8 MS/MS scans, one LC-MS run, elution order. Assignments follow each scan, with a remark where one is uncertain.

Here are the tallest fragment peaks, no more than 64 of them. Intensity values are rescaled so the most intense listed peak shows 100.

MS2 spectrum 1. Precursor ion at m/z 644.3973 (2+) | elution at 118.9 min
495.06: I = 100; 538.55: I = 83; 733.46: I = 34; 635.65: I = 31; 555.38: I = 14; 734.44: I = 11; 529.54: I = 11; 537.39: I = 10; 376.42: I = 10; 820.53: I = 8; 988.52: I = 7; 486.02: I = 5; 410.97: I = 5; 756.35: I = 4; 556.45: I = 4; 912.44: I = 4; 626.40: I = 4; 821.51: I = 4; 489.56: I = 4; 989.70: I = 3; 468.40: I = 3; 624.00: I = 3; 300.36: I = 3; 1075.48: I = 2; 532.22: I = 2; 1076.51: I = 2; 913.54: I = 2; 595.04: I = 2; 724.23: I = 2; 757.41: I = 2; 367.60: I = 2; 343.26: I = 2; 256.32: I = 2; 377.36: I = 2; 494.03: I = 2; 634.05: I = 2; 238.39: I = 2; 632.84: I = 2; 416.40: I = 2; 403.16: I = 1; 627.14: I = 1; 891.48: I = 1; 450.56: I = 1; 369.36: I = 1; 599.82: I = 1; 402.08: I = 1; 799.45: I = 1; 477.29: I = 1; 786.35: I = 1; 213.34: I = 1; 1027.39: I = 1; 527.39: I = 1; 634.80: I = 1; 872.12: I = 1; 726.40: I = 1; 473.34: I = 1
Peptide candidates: {"VLSPASPFLK(tmt)": "high"}
Chemical formula: C59[13C]4H103N12[15N]O15
Source protein: Cadherin-15 (Cdh15, P33146)
Protein positions: 435-444
Precursor neutral mass: 1286.780 Da
Fragment assignments:
495.06: I = 100 (y7^2+); 538.55: I = 83 (y8^2+); 733.46: I = 34 (y4); 635.65: I = 31 (parent-H2O^2+); 555.38: I = 14 (b6); 734.44: I = 11 (y4 isotope); 529.54: I = 11 (y8-H2O^2+); 537.39: I = 10 (b6-H2O); 376.42: I = 10 (y1); 820.53: I = 8 (y5); 988.52: I = 7 (y7); 486.02: I = 5 (y7-H2O^2+); 410.97: I = 5 (y5^2+); 756.35: I = 4 (?); 556.45: I = 4 (b6 isotope); 912.44: I = 4 (b9); 626.40: I = 4 (?); 821.51: I = 4 (y5 isotope); 489.56: I = 4 (y2); 989.70: I = 3 (y7 isotope); 468.40: I = 3 (b5); 624.00: I = 3 (?); 300.36: I = 3 (b3); 1075.48: I = 2 (y8); 532.22: I = 2 (?); 1076.51: I = 2 (?); 913.54: I = 2 (b9 isotope); 595.04: I = 2 (?); 724.23: I = 2 (?); 757.41: I = 2 (?); 367.60: I = 2 (?); 343.26: I = 2 (?); 256.32: I = 2 (?); 377.36: I = 2 (y1 isotope); 494.03: I = 2 (?); 634.05: I = 2 (?); 238.39: I = 2 (?); 632.84: I = 2 (?); 416.40: I = 2 (?); 403.16: I = 1 (?); 627.14: I = 1 (?); 891.48: I = 1 (?); 450.56: I = 1 (?); 369.36: I = 1 (?); 599.82: I = 1 (?); 402.08: I = 1 (?); 799.45: I = 1 (?); 477.29: I = 1 (?); 786.35: I = 1 (?); 213.34: I = 1 (?); 1027.39: I = 1 (?); 527.39: I = 1 (?); 634.80: I = 1 (?); 872.12: I = 1 (?); 726.40: I = 1 (?); 473.34: I = 1 (?)

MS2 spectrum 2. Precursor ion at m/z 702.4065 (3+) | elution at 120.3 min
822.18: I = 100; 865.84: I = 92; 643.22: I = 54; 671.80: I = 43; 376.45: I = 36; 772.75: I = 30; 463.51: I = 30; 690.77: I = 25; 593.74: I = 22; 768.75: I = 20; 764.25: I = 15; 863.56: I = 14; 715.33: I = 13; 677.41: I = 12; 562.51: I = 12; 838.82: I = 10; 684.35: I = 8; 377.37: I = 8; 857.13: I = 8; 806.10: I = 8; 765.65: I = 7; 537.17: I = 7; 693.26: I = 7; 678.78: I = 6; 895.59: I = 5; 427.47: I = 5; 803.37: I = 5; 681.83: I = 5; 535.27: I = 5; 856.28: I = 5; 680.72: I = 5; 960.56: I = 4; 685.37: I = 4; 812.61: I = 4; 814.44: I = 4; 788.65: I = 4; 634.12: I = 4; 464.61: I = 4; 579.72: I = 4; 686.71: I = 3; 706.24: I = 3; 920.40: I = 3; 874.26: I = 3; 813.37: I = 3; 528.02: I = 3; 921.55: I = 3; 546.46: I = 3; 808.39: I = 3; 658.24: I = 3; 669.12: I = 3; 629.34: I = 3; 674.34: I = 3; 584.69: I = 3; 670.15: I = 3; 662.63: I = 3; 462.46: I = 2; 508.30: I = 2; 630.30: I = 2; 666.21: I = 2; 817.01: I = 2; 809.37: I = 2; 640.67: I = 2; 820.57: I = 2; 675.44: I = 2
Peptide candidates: {"K(tmt)ADIGVAMGIVGSDVSK(tmt)": "fairly high", "(tmt)-KADIGVAMGIVGSDVSK(tmt)": "very low"}
The fragments leave the site open.
Chemical formula: C86[13C]8H163N21[15N]2O28S
Source protein: Sodium/potassium-transporting ATPase subunit alpha-1 (Atp1a1, Q8VDN2)
Protein positions: 727-743
Precursor neutral mass: 2104.198 Da
Fragment assignments, assuming the first:
822.18: I = 100 (b15^2+); 865.84: I = 92 (b16^2+); 643.22: I = 54 (b11^2+); 671.80: I = 43 (b12^2+); 376.45: I = 36 (y1); 772.75: I = 30 (b14^2+); 463.51: I = 30 (y2); 690.77: I = 25 (?); 593.74: I = 22 (b10^2+); 768.75: I = 20 (?); 764.25: I = 15 (?); 863.56: I = 14 (?); 715.33: I = 13 (b13^2+); 677.41: I = 12 (y4); 562.51: I = 12 (y3); 838.82: I = 10 (?); 684.35: I = 8 (?); 377.37: I = 8 (y1 isotope); 857.13: I = 8 (?); 806.10: I = 8 (?); 765.65: I = 7 (?); 537.17: I = 7 (?); 693.26: I = 7 (?); 678.78: I = 6 (?); 895.59: I = 5 (?); 427.47: I = 5 (?); 803.37: I = 5 (?); 681.83: I = 5 (?); 535.27: I = 5 (?); 856.28: I = 5 (?); 680.72: I = 5 (?); 960.56: I = 4 (?); 685.37: I = 4 (?); 812.61: I = 4 (?); 814.44: I = 4 (?); 788.65: I = 4 (?); 634.12: I = 4 (?); 464.61: I = 4 (y2 isotope); 579.72: I = 4 (?); 686.71: I = 3 (?); 706.24: I = 3 (?); 920.40: I = 3 (?); 874.26: I = 3 (?); 813.37: I = 3 (?); 528.02: I = 3 (?); 921.55: I = 3 (?); 546.46: I = 3 (?); 808.39: I = 3 (?); 658.24: I = 3 (?); 669.12: I = 3 (?); 629.34: I = 3 (?); 674.34: I = 3 (?); 584.69: I = 3 (?); 670.15: I = 3 (?); 662.63: I = 3 (?); 462.46: I = 2 (?); 508.30: I = 2 (?); 630.30: I = 2 (?); 666.21: I = 2 (?); 817.01: I = 2 (?); 809.37: I = 2 (?); 640.67: I = 2 (?); 820.57: I = 2 (?); 675.44: I = 2 (?)

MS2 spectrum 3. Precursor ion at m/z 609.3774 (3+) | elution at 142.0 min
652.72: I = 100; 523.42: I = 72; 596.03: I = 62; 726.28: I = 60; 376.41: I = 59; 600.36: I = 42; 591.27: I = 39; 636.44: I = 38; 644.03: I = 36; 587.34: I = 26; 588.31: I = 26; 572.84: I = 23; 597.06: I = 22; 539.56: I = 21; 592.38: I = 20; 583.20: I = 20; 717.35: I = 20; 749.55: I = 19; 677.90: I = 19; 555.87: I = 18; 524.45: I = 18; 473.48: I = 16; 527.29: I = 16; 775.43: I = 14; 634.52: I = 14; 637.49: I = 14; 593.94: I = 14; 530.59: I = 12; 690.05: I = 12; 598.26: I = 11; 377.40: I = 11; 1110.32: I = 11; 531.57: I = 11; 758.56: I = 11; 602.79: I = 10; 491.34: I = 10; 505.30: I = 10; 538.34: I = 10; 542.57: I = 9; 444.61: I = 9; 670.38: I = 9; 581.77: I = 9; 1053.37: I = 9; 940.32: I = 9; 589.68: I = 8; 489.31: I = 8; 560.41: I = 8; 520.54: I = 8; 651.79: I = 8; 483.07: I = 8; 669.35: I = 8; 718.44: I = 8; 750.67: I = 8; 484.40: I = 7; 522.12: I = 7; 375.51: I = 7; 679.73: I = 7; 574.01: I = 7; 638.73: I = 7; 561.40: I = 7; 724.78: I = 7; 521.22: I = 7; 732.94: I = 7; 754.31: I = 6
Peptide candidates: {"YK(tmt)DTNLLILFK(tmt)": "fairly high"}
Chemical formula: C82[13C]8H146N16[15N]2O21
Source protein: Lupus La protein homolog (Ssb, P32067)
Protein positions: 175-185
Precursor neutral mass: 1825.110 Da
Fragment assignments:
652.72: I = 100 (b9^2+); 523.42: I = 72 (y2); 596.03: I = 62 (b8^2+ or y8^2+); 726.28: I = 60 (b10^2+); 376.41: I = 59 (y1); 600.36: I = 42 (?); 591.27: I = 39 (?); 636.44: I = 38 (b3 or y3); 644.03: I = 36 (?); 587.34: I = 26 (?); 588.31: I = 26 (?); 572.84: I = 23 (?); 597.06: I = 22 (?); 539.56: I = 21 (b7^2+); 592.38: I = 20 (?); 583.20: I = 20 (?); 717.35: I = 20 (?); 749.55: I = 19 (y4); 677.90: I = 19 (?); 555.87: I = 18 (?); 524.45: I = 18 (y2 isotope); 473.48: I = 16 (?); 527.29: I = 16 (?); 775.43: I = 14 (?); 634.52: I = 14 (?); 637.49: I = 14 (?); 593.94: I = 14 (?); 530.59: I = 12 (?); 690.05: I = 12 (?); 598.26: I = 11 (?); 377.40: I = 11 (y1 isotope); 1110.32: I = 11 (?); 531.57: I = 11 (?); 758.56: I = 11 (?); 602.79: I = 10 (?); 491.34: I = 10 (?); 505.30: I = 10 (?); 538.34: I = 10 (?); 542.57: I = 9 (?); 444.61: I = 9 (?); 670.38: I = 9 (?); 581.77: I = 9 (?); 1053.37: I = 9 (?); 940.32: I = 9 (?); 589.68: I = 8 (?); 489.31: I = 8 (?); 560.41: I = 8 (?); 520.54: I = 8 (?); 651.79: I = 8 (?); 483.07: I = 8 (b6^2+); 669.35: I = 8 (?); 718.44: I = 8 (?); 750.67: I = 8 (y4 isotope); 484.40: I = 7 (?); 522.12: I = 7 (?); 375.51: I = 7 (y4^2+); 679.73: I = 7 (?); 574.01: I = 7 (?); 638.73: I = 7 (?); 561.40: I = 7 (?); 724.78: I = 7 (?); 521.22: I = 7 (?); 732.94: I = 7 (?); 754.31: I = 6 (?)

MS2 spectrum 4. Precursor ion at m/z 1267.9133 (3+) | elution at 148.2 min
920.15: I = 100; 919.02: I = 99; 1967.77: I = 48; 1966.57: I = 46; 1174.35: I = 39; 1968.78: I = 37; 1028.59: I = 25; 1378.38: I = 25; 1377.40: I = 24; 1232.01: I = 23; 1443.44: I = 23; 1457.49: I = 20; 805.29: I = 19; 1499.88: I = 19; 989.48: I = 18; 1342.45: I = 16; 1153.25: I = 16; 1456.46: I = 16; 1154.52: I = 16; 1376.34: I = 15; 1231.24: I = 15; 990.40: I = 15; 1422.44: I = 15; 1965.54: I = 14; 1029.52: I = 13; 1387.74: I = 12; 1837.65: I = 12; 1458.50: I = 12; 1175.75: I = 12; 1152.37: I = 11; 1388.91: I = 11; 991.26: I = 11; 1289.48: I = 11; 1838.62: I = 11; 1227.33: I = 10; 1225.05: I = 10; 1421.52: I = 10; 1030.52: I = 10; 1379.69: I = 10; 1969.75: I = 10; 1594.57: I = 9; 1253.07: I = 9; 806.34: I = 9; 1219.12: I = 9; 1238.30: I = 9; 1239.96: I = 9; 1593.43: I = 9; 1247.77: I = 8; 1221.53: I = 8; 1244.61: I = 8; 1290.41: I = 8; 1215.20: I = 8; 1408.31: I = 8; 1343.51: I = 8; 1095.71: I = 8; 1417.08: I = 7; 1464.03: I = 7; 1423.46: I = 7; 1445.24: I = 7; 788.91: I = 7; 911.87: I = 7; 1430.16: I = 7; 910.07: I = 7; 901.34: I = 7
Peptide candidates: {"(tmt)-AVSEGLNQPTDDSC(cam)FDPYTVSHYAIGEEWER": "fairly high"}
Chemical formula: C163[13C]4H242N41[15N]O58S
Source protein: Fibronectin (Fn1, P11276)
Protein positions: 2283-2313
Precursor neutral mass: 3800.718 Da
Peptide ends: one end was not made by the enzyme
Fragment assignments:
920.15: I = 100 (?); 919.02: I = 99 (y15^2+); 1967.77: I = 48 (?); 1966.57: I = 46 (?); 1174.35: I = 39 (?); 1968.78: I = 37 (?); 1028.59: I = 25 (b8); 1378.38: I = 25 (?); 1377.40: I = 24 (?); 1232.01: I = 23 (?); 1443.44: I = 23 (?); 1457.49: I = 20 (y12-H2O); 805.29: I = 19 (y6); 1499.88: I = 19 (?); 989.48: I = 18 (y8); 1342.45: I = 16 (?); 1153.25: I = 16 (?); 1456.46: I = 16 (b12); 1154.52: I = 16 (?); 1376.34: I = 15 (y11); 1231.24: I = 15 (y20^2+); 990.40: I = 15 (y8 isotope); 1422.44: I = 15 (?); 1965.54: I = 14 (b16); 1029.52: I = 13 (b8 isotope); 1387.74: I = 12 (y23^2+); 1837.65: I = 12 (?); 1458.50: I = 12 (y12-H2O isotope); 1175.75: I = 12 (?); 1152.37: I = 11 (y9); 1388.91: I = 11 (?); 991.26: I = 11 (?); 1289.48: I = 11 (y10); 1838.62: I = 11 (?); 1227.33: I = 10 (?); 1225.05: I = 10 (?); 1421.52: I = 10 (?); 1030.52: I = 10 (?); 1379.69: I = 10 (?); 1969.75: I = 10 (?); 1594.57: I = 9 (?); 1253.07: I = 9 (?); 806.34: I = 9 (y6 isotope); 1219.12: I = 9 (?); 1238.30: I = 9 (?); 1239.96: I = 9 (?); 1593.43: I = 9 (y27^2+); 1247.77: I = 8 (?); 1221.53: I = 8 (?); 1244.61: I = 8 (?); 1290.41: I = 8 (y10 isotope); 1215.20: I = 8 (?); 1408.31: I = 8 (?); 1343.51: I = 8 (?); 1095.71: I = 8 (?); 1417.08: I = 7 (?); 1464.03: I = 7 (?); 1423.46: I = 7 (?); 1445.24: I = 7 (?); 788.91: I = 7 (y13^2+); 911.87: I = 7 (?); 1430.16: I = 7 (?); 910.07: I = 7 (y15-H2O^2+); 901.34: I = 7 (y7-NH3)

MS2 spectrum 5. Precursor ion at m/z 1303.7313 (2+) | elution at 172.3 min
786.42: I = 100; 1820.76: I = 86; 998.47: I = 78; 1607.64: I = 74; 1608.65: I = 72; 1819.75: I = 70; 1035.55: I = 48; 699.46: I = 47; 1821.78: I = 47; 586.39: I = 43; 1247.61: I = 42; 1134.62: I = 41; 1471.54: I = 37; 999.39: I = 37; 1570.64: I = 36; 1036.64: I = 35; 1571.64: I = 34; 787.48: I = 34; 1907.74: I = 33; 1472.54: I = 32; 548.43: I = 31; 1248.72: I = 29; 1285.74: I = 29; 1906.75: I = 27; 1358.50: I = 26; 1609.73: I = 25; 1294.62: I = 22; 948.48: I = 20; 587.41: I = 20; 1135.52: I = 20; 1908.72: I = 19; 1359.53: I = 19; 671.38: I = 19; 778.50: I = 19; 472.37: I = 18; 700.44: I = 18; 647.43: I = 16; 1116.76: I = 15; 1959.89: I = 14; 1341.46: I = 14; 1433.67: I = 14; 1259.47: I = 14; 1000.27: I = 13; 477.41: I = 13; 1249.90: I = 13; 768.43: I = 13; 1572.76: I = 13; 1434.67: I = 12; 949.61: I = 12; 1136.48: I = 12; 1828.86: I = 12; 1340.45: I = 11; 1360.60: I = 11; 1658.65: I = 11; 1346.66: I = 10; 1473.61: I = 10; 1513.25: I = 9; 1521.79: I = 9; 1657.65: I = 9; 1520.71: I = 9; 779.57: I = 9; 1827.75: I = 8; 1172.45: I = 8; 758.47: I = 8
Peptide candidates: {"(tmt)-EINLSPDSSSVIVSGLMVATK(tmt) isolated at M+1": "high"}
Chemical formula: C108[13C]8H199N25[15N]2O37S
Source protein: Fibronectin (Fn1, P11276)
Protein positions: 1857-1877
Precursor neutral mass: 2605.448 Da (M+1 peak)
Fragment assignments:
786.42: I = 100 (b5); 1820.76: I = 86 (y16 isotope); 998.47: I = 78 (b7); 1607.64: I = 74 (y14); 1608.65: I = 72 (y14 isotope); 1819.75: I = 70 (y16); 1035.55: I = 48 (y8); 699.46: I = 47 (b4); 1821.78: I = 47 (?); 586.39: I = 43 (b3); 1247.61: I = 42 (y10); 1134.62: I = 41 (y9); 1471.54: I = 37 (b12); 999.39: I = 37 (b7 isotope); 1570.64: I = 36 (b13); 1036.64: I = 35 (y8 isotope); 1571.64: I = 34 (b13 isotope); 787.48: I = 34 (b5 isotope); 1907.74: I = 33 (y17 isotope); 1472.54: I = 32 (b12 isotope); 548.43: I = 31 (y3); 1248.72: I = 29 (y10 isotope); 1285.74: I = 29 (?); 1906.75: I = 27 (y17); 1358.50: I = 26 (b11); 1609.73: I = 25 (?); 1294.62: I = 22 (?); 948.48: I = 20 (y7); 587.41: I = 20 (b3 isotope); 1135.52: I = 20 (y9 isotope); 1908.72: I = 19 (?); 1359.53: I = 19 (b11 isotope); 671.38: I = 19 (a4); 778.50: I = 19 (y5); 472.37: I = 18 (b2); 700.44: I = 18 (b4 isotope); 647.43: I = 16 (y4); 1116.76: I = 15 (?); 1959.89: I = 14 (?); 1341.46: I = 14 (b11-NH3); 1433.67: I = 14 (y12); 1259.47: I = 14 (b10); 1000.27: I = 13 (?); 477.41: I = 13 (y2); 1249.90: I = 13 (?); 768.43: I = 13 (b5-H2O); 1572.76: I = 13 (?); 1434.67: I = 12 (y12 isotope); 949.61: I = 12 (y7 isotope); 1136.48: I = 12 (?); 1828.86: I = 12 (b16 isotope); 1340.45: I = 11 (b11-H2O); 1360.60: I = 11 (?); 1658.65: I = 11 (b14 isotope); 1346.66: I = 10 (y11); 1473.61: I = 10 (?); 1513.25: I = 9 (?); 1521.79: I = 9 (y13 isotope); 1657.65: I = 9 (b14); 1520.71: I = 9 (y13); 779.57: I = 9 (y5 isotope); 1827.75: I = 8 (b16); 1172.45: I = 8 (b9); 758.47: I = 8 (a5)

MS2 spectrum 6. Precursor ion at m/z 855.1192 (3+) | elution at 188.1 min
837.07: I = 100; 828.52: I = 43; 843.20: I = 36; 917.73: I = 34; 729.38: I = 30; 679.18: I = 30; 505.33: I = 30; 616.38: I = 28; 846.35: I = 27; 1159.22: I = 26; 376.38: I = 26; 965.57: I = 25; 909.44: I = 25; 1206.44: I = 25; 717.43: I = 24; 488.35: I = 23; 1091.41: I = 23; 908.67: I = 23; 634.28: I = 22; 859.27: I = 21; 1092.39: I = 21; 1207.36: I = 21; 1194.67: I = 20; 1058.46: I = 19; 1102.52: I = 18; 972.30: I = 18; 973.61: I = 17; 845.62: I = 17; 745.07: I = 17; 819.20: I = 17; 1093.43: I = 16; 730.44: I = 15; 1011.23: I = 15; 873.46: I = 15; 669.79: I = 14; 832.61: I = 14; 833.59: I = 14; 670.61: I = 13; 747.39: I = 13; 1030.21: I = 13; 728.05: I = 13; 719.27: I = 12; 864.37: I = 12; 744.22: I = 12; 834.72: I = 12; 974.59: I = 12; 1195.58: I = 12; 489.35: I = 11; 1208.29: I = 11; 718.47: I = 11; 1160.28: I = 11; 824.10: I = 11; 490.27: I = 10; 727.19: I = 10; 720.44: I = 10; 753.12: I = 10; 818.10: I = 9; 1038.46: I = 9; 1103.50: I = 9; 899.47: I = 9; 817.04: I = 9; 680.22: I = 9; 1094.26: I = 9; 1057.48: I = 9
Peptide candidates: {"(tmt)-DSWVFGGIDPTTGTAVLQEIAR isolated at M+1": "fairly high"}
Chemical formula: C112[13C]4H181N28[15N]O36
Source protein: N-acetylated-alpha-linked acidic dipeptidase 2 (Naalad2, Q9CZR2)
Protein positions: 369-390
Precursor neutral mass: 2562.336 Da (M+1 peak)
Fragment assignments:
837.07: I = 100 (?); 828.52: I = 43 (y7); 843.20: I = 36 (?); 917.73: I = 34 (b16^2+); 729.38: I = 30 (y6); 679.18: I = 30 (y13^2+); 505.33: I = 30 (?); 616.38: I = 28 (y5); 846.35: I = 27 (?); 1159.22: I = 26 (b20^2+); 376.38: I = 26 (?); 965.57: I = 25 (?); 909.44: I = 25 (?); 1206.44: I = 25 (?); 717.43: I = 24 (b4); 488.35: I = 23 (y4); 1091.41: I = 23 (?); 908.67: I = 23 (b16-H2O^2+); 634.28: I = 22 (?); 859.27: I = 21 (?); 1092.39: I = 21 (?); 1207.36: I = 21 (?); 1194.67: I = 20 (b21^2+); 1058.46: I = 19 (?); 1102.52: I = 18 (b19^2+); 972.30: I = 18 (?); 973.61: I = 17 (?); 845.62: I = 17 (?); 745.07: I = 17 (?); 819.20: I = 17 (?); 1093.43: I = 16 (?); 730.44: I = 15 (y6 isotope); 1011.23: I = 15 (?); 873.46: I = 15 (?); 669.79: I = 14 (?); 832.61: I = 14 (b14^2+); 833.59: I = 14 (?); 670.61: I = 13 (?); 747.39: I = 13 (?); 1030.21: I = 13 (?); 728.05: I = 13 (?); 719.27: I = 12 (?); 864.37: I = 12 (b5); 744.22: I = 12 (?); 834.72: I = 12 (?); 974.59: I = 12 (?); 1195.58: I = 12 (?); 489.35: I = 11 (?); 1208.29: I = 11 (?); 718.47: I = 11 (b4 isotope); 1160.28: I = 11 (?); 824.10: I = 11 (?); 490.27: I = 10 (?); 727.19: I = 10 (?); 720.44: I = 10 (?); 753.12: I = 10 (?); 818.10: I = 9 (?); 1038.46: I = 9 (?); 1103.50: I = 9 (?); 899.47: I = 9 (y8); 817.04: I = 9 (?); 680.22: I = 9 (?); 1094.26: I = 9 (?); 1057.48: I = 9 (?)

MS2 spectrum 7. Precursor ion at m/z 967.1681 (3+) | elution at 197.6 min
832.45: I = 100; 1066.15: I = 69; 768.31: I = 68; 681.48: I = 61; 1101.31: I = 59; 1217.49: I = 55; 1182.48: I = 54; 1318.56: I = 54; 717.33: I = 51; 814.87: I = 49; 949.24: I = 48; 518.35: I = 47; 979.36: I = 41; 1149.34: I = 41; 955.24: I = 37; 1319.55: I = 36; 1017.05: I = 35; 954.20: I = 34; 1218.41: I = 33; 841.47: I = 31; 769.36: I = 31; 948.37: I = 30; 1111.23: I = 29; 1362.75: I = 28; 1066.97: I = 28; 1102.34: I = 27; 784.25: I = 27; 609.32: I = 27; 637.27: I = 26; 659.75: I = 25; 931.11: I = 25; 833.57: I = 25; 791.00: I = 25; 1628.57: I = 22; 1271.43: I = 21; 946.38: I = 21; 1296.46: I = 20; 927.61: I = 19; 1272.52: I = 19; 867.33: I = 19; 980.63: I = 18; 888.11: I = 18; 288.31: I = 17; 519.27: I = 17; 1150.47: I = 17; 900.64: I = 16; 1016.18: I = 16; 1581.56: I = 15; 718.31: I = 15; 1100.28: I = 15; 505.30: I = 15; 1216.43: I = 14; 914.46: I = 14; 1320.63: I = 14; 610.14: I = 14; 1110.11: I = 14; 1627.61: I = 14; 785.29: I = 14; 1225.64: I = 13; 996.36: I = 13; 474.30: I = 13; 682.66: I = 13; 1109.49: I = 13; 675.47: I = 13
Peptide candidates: {"(tmt)-AFQVWEQVTPLVFQEVSYDDIR isolated at M+1": "high"}
Chemical formula: C132[13C]4H201N30[15N]O39
Source protein: Matrix metalloproteinase-15 (Mmp15, O54732)
Protein positions: 163-184
Precursor neutral mass: 2898.482 Da (M+1 peak)
Fragment assignments:
832.45: I = 100 (?); 1066.15: I = 69 (b16^2+); 768.31: I = 68 (y6); 681.48: I = 61 (y5); 1101.31: I = 59 (?); 1217.49: I = 55 (b8); 1182.48: I = 54 (?); 1318.56: I = 54 (b9); 717.33: I = 51 (?); 814.87: I = 49 (b12^2+); 949.24: I = 48 (?); 518.35: I = 47 (y4); 979.36: I = 41 (?); 1149.34: I = 41 (?); 955.24: I = 37 (y16^2+); 1319.55: I = 36 (b9 isotope); 1017.05: I = 35 (?); 954.20: I = 34 (?); 1218.41: I = 33 (b8 isotope); 841.47: I = 31 (y14^2+); 769.36: I = 31 (y6 isotope); 948.37: I = 30 (?); 1111.23: I = 29 (?); 1362.75: I = 28 (b21^2+); 1066.97: I = 28 (?); 1102.34: I = 27 (?); 784.25: I = 27 (?); 609.32: I = 27 (b8^2+); 637.27: I = 26 (?); 659.75: I = 25 (?); 931.11: I = 25 (?); 833.57: I = 25 (?); 791.00: I = 25 (y13^2+); 1628.57: I = 22 (?); 1271.43: I = 21 (y10); 946.38: I = 21 (?); 1296.46: I = 20 (?); 927.61: I = 19 (?); 1272.52: I = 19 (y10 isotope); 867.33: I = 19 (y7); 980.63: I = 18 (?); 888.11: I = 18 (b13^2+); 288.31: I = 17 (y2); 519.27: I = 17 (y4 isotope); 1150.47: I = 17 (?); 900.64: I = 16 (?); 1016.18: I = 16 (?); 1581.56: I = 15 (?); 718.31: I = 15 (?); 1100.28: I = 15 (?); 505.30: I = 15 (?); 1216.43: I = 14 (?); 914.46: I = 14 (?); 1320.63: I = 14 (?); 610.14: I = 14 (?); 1110.11: I = 14 (?); 1627.61: I = 14 (?); 785.29: I = 14 (?); 1225.64: I = 13 (?); 996.36: I = 13 (y8); 474.30: I = 13 (?); 682.66: I = 13 (y5 isotope); 1109.49: I = 13 (b17^2+); 675.47: I = 13 (b4)

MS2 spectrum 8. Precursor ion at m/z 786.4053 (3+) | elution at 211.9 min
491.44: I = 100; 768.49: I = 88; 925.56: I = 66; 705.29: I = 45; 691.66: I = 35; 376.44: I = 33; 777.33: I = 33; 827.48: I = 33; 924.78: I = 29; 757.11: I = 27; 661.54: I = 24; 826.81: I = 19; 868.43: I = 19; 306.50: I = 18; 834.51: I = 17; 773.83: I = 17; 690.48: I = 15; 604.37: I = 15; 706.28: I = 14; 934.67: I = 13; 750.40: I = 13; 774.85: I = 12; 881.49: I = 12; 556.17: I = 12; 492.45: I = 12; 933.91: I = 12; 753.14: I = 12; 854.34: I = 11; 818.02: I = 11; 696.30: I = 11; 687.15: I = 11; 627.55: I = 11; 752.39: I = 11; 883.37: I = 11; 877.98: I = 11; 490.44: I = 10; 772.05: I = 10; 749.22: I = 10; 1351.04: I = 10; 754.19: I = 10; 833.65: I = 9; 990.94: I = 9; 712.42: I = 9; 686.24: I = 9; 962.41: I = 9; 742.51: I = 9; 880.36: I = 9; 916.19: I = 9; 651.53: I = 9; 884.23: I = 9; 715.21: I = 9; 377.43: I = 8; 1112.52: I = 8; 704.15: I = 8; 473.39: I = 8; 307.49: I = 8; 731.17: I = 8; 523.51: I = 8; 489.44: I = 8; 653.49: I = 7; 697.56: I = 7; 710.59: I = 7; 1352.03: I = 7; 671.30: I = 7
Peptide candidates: {"DM(ox)ESLLPLMNMVIYSIDK(tmt)": "medium"}
Precursor neutral mass: 2356.194 Da
Fragment assignments:
491.44: I = 100 (y2); 768.49: I = 88 (?); 925.56: I = 66 (?); 705.29: I = 45 (b6); 691.66: I = 35 (y4); 376.44: I = 33 (y1); 777.33: I = 33 (?); 827.48: I = 33 (?); 924.78: I = 29 (?); 757.11: I = 27 (?); 661.54: I = 24 (?); 826.81: I = 19 (?); 868.43: I = 19 (?); 306.50: I = 18 (?); 834.51: I = 17 (?); 773.83: I = 17 (?); 690.48: I = 15 (?); 604.37: I = 15 (y3); 706.28: I = 14 (b6 isotope); 934.67: I = 13 (?); 750.40: I = 13 (?); 774.85: I = 12 (?); 881.49: I = 12 (?); 556.17: I = 12 (?); 492.45: I = 12 (y2 isotope); 933.91: I = 12 (?); 753.14: I = 12 (?); 854.34: I = 11 (?); 818.02: I = 11 (?); 696.30: I = 11 (b12^2+); 687.15: I = 11 (b12-H2O^2+); 627.55: I = 11 (?); 752.39: I = 11 (b13^2+); 883.37: I = 11 (?); 877.98: I = 11 (?); 490.44: I = 10 (?); 772.05: I = 10 (?); 749.22: I = 10 (?); 1351.04: I = 10 (?); 754.19: I = 10 (?); 833.65: I = 9 (?); 990.94: I = 9 (?); 712.42: I = 9 (?); 686.24: I = 9 (?); 962.41: I = 9 (?); 742.51: I = 9 (?); 880.36: I = 9 (?); 916.19: I = 9 (?); 651.53: I = 9 (?); 884.23: I = 9 (?); 715.21: I = 9 (?); 377.43: I = 8 (y1 isotope); 1112.52: I = 8 (?); 704.15: I = 8 (?); 473.39: I = 8 (y2-H2O); 307.49: I = 8 (?); 731.17: I = 8 (?); 523.51: I = 8 (?); 489.44: I = 8 (?); 653.49: I = 7 (?); 697.56: I = 7 (?); 710.59: I = 7 (?); 1352.03: I = 7 (?); 671.30: I = 7 (?)

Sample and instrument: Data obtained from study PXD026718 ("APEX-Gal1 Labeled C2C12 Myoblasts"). Taxonomy: Mus musculus. The sample: strain: C2C12; material: myoblast cells; treatment: APEX-galectin-1 proximity labeling; extract: streptavidin enrichment of biotinylated proteins. Enzymatic digestion was performed using trypsin. Mass spectrometer Orbitrap Fusion, fragmentation CID. Fragments were measured at unit resolution, so match them within 0.5 m/z.